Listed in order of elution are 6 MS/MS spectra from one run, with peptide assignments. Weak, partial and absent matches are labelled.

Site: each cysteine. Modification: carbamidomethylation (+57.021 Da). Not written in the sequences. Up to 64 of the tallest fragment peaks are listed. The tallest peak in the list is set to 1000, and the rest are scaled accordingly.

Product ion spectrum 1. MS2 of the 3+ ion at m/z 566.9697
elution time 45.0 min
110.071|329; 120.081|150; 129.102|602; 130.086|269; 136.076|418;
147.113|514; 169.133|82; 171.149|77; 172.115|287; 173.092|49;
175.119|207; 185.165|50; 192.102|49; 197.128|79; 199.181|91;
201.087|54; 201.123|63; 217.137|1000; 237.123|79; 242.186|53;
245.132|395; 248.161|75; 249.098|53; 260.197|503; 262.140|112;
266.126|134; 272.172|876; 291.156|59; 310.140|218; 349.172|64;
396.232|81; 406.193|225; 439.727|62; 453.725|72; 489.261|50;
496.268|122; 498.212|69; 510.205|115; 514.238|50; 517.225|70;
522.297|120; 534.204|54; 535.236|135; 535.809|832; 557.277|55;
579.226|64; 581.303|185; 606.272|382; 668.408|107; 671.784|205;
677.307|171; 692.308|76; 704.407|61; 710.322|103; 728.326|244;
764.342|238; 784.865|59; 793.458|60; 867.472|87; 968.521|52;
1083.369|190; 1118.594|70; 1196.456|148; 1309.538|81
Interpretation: TDNHGGKPVIVPPDPR, fair
Observed mass: 1697.887 Da
Fragment annotation:
y2: 272.172
H immonium: 110.071
y1: 175.119
y5: 581.303
b7: 710.322
b7-H2O: 692.308
b9^2+: 453.725
b11: 1118.594
y7: 793.458
y5^2+: 291.156

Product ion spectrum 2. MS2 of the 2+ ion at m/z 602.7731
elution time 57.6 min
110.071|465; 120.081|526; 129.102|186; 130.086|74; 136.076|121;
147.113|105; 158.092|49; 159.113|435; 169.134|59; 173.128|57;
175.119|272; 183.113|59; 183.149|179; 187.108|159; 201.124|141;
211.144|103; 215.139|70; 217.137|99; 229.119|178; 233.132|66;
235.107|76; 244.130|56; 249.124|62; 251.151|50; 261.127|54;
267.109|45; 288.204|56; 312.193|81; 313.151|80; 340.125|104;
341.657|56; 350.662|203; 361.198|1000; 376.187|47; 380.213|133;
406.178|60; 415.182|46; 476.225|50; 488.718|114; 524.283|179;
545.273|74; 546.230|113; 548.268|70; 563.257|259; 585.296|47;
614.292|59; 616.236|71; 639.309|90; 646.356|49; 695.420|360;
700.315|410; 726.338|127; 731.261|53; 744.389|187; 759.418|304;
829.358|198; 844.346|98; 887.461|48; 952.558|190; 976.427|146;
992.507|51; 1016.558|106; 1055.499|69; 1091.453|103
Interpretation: LDFEHSDWR, firm
Mass error: +0.6 ppm
Share of listed intensity explained: 51%
Observed mass: 1203.532 Da
Fragment annotation:
y2: 361.198
F immonium: 120.081
H immonium: 110.071
y5: 700.315
y1: 175.119
y4: 563.257
y5^2+: 350.662
y6: 829.358
b2: 229.119
y7: 976.427
a2: 201.124
y7^2+: 488.718
y8^2+: 546.230
int HSD: 340.125
y8: 1091.453
b7: 844.346
y6-H2O^2+: 406.178
y5-H2O^2+: 341.657
y3: 476.225
y1-NH3: 158.092
b3: 376.187
y6^2+: 415.182
int EH: 267.109

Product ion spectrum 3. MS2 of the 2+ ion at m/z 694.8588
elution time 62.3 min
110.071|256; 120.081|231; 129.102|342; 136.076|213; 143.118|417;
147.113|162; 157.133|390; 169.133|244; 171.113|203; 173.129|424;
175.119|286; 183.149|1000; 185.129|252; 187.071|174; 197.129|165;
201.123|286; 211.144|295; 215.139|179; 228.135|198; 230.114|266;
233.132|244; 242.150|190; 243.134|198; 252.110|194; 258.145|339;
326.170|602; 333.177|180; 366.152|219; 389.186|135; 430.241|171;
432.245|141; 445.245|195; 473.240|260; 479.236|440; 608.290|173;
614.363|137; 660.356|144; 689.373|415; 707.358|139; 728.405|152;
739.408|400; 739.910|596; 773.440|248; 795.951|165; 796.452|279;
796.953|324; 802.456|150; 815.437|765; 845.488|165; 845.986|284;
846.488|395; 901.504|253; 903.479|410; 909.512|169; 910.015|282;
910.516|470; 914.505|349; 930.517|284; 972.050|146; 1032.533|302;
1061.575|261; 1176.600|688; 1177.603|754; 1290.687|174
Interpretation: GLGEMQLDIVGEK, good
Mass error: +1.0 ppm
Share of listed intensity explained: 15%
Observed mass: 1387.703 Da
Fragment annotation:
a2: 143.118
y1-H2O: 129.102
y2-H2O: 258.145
y9: 1032.533
y8: 901.504
y7: 773.440
b2: 171.113
b3: 228.135
y3: 333.177
y1: 147.113
y6: 660.356
y4: 432.245

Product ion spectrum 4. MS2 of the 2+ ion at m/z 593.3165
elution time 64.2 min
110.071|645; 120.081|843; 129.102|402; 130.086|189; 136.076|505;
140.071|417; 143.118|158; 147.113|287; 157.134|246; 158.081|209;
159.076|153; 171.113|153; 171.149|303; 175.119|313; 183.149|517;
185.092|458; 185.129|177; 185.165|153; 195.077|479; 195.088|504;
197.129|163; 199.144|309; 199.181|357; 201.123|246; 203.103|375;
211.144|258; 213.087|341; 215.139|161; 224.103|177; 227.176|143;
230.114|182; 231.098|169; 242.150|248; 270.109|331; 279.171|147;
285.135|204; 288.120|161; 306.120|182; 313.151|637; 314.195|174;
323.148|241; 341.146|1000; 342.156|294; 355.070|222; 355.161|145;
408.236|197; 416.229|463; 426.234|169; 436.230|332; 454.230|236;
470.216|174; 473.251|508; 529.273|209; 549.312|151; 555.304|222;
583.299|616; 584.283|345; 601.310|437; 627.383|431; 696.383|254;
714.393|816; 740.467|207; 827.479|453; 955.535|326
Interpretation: ETGALLQGHFL, firm
Mass error: -0.4 ppm
Share of listed intensity explained: 44%
Observed mass: 1184.618 Da
Fragment annotation:
b4-H2O: 341.146
F immonium: 120.081
y6: 714.393
H immonium: 110.071
y4: 473.251
y3: 416.229
y7: 827.479
y5: 601.310
a2: 203.103
y5-NH3: 584.283
b2-H2O: 213.087
int LQGH: 436.230
b3-H2O: 270.109
y9: 955.535
int GHF: 342.156
int GAL: 242.150
int QGH: 323.148
b9^2+: 454.230
int TGA: 230.114
int QGHF: 470.216
b2: 231.098
b3: 288.120
y2: 279.171

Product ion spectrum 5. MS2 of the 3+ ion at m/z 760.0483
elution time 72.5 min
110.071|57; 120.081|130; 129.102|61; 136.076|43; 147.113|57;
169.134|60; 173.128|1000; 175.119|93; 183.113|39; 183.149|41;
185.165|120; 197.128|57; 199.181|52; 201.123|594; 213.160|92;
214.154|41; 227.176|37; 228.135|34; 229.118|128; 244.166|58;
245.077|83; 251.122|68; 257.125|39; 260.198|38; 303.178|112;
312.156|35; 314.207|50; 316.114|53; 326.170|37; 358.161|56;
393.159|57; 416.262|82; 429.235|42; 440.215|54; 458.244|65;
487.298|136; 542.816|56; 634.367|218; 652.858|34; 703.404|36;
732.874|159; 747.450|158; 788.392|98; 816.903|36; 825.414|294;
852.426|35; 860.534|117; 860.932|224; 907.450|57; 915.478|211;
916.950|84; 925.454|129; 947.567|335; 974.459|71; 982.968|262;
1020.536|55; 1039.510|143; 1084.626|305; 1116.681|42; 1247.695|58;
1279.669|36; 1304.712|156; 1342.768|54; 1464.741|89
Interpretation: SLLDEAGQCGYHSLLFALGAR, firm
Mass error: +0.8 ppm
Share of listed intensity explained: 79%
Observed mass: 2277.123 Da
Fragment annotation:
a2: 173.128
b2: 201.123
y9: 947.567
y10: 1084.626
y15^2+: 825.414
y18^2+: 982.968
y16^2+: 860.932
y6: 634.367
y13^2+: 732.874
y7: 747.450
y12: 1304.712
y19^2+: 1039.510
y5: 487.298
F immonium: 120.081
y17^2+: 925.454
int LD: 229.118
y8: 860.534
y3: 303.178
y14-NH3^2+: 788.392
y1: 175.119
y13: 1464.741
int DE: 245.077
y4: 416.262
y18-NH3^2+: 974.459
y11: 1247.695
H immonium: 110.071
y10^2+: 542.816
int LDE: 358.161
int DEA: 316.114
int LL-CO: 199.181
b3: 314.207
Y immonium: 136.076
b4: 429.235
b2-H2O: 183.113
int AGQ: 257.125
int LL: 227.176
y15-NH3^2+: 816.903
y16-NH3^2+: 852.426
y12^2+: 652.858

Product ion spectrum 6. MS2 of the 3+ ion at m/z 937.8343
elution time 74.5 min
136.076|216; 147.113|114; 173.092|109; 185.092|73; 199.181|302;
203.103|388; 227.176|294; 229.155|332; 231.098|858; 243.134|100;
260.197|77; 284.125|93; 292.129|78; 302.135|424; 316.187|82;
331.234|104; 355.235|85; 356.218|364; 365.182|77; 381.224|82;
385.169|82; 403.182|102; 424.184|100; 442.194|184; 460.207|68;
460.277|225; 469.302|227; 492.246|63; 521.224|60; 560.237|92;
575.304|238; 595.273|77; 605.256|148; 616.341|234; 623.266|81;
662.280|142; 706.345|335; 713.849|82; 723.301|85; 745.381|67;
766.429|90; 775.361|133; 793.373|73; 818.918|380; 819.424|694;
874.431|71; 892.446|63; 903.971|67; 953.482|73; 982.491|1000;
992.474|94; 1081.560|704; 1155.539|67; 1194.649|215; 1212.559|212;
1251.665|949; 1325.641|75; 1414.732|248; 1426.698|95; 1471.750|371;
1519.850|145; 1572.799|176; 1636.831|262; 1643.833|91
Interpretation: LLELIYQMGIPITLGSDAHEPSTVGR via the M+1 peak, good
Share of listed intensity explained: 28%
Observed mass: 2810.481 Da (M+1 peak)
Fragment annotation:
y16^2+ iso1: 819.424
y16^2+: 818.918
b3: 356.218
a2: 199.181
b2: 227.176
y16: 1636.831
y6: 616.341
b4: 469.302
Y immonium: 136.076
y12: 1212.559
y14: 1426.698
y14^2+: 713.849
y13: 1325.641
y9: 953.482
y7: 745.381
y18^2+: 903.971
y11: 1155.539

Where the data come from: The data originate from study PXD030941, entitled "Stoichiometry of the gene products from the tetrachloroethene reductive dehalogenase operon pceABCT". Origin (species): Dehalobacter restrictus. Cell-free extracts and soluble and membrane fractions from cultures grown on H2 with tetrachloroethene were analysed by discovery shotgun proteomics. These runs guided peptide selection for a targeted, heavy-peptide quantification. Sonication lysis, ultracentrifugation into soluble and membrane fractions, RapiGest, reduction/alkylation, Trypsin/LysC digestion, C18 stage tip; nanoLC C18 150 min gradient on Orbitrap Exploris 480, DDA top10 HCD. The digesting enzyme was trypsin. The mass spectrometer used was Orbitrap Exploris 480, with HCD as the fragmentation method.